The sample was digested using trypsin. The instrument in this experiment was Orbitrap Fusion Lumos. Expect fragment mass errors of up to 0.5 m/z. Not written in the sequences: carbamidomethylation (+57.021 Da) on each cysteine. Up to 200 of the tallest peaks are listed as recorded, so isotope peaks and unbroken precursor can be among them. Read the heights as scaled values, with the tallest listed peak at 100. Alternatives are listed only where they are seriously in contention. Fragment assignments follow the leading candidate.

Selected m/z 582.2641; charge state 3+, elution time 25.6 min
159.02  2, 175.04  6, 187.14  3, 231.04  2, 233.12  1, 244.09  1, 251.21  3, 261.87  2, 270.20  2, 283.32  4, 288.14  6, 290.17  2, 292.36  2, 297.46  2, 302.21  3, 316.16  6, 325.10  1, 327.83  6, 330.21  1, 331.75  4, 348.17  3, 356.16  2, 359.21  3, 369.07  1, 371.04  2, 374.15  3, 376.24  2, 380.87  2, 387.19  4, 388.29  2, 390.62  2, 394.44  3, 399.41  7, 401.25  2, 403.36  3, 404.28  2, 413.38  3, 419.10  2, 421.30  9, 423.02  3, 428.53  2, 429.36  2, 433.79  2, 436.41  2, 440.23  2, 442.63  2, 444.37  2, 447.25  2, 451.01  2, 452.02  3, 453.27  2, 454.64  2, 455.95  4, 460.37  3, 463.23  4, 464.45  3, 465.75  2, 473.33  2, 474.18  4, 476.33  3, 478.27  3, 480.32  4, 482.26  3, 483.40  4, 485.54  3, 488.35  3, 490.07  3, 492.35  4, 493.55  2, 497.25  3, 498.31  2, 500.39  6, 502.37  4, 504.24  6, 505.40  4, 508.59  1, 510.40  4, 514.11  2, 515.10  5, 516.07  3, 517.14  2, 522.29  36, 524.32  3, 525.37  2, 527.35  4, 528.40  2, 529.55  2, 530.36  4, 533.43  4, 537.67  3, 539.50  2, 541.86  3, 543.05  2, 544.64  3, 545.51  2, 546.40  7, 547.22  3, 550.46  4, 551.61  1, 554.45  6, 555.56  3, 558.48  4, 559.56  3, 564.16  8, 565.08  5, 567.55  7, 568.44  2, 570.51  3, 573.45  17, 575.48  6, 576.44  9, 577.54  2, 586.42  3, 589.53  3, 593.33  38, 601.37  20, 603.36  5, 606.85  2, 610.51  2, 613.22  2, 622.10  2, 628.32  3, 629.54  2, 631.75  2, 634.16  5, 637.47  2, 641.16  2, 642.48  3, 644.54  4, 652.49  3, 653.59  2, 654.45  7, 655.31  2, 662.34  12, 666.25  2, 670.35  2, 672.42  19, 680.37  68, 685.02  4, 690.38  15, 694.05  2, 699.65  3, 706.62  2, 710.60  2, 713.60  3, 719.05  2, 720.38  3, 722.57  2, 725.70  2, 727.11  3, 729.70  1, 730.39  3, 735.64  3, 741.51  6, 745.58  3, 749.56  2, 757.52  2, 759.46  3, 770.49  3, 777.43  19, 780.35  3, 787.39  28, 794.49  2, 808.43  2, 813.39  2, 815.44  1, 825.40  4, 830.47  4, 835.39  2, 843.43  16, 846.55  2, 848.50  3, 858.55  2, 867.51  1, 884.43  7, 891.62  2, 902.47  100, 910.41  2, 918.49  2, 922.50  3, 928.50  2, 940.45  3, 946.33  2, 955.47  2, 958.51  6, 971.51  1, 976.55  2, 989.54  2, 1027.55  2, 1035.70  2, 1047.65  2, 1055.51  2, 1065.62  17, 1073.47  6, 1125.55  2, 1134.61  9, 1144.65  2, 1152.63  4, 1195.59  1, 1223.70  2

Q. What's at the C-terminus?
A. R, that is, arginine.

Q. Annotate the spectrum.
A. 290.17 (y2 +DR); 421.30 (y3 +M); 522.29 (y4 +T); 593.33 (y5 +A); 680.37 (y6 +S); 843.43 (y7 +Y); 958.51 (y8 +D); 1073.47 (y9 +D); 270.20 (b2 +RL); 500.39 (b4 +ET); 601.37 (b5 +T); 672.42 (b6 +A); 787.39 (b7 +D); 902.47 (b8 +D); 1065.62 (b9 +Y); 1152.63 (b10 +S); 1223.70 (b11 +A); 662.34 (y6-H2O); 1134.61 (b10-H2O); 576.44 (prec-H2O 3+)

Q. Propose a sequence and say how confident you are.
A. RLETTADDYSATMDR 0.99

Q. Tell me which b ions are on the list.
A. b2, b4, b5, b6, b7, b8, b9, b10 and b11.

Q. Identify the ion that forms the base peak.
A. The ion b8 gives the peak at m/z 902.47; it corresponds to the first 8 residues (RLETTADD), charge 1+.

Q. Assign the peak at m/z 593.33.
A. The identity of the m/z 593.33 peak is y5: the last 5 residues (ATMDR), charge 1+.

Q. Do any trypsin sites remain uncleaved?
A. Missed cleavages: 1; C-terminal to R1.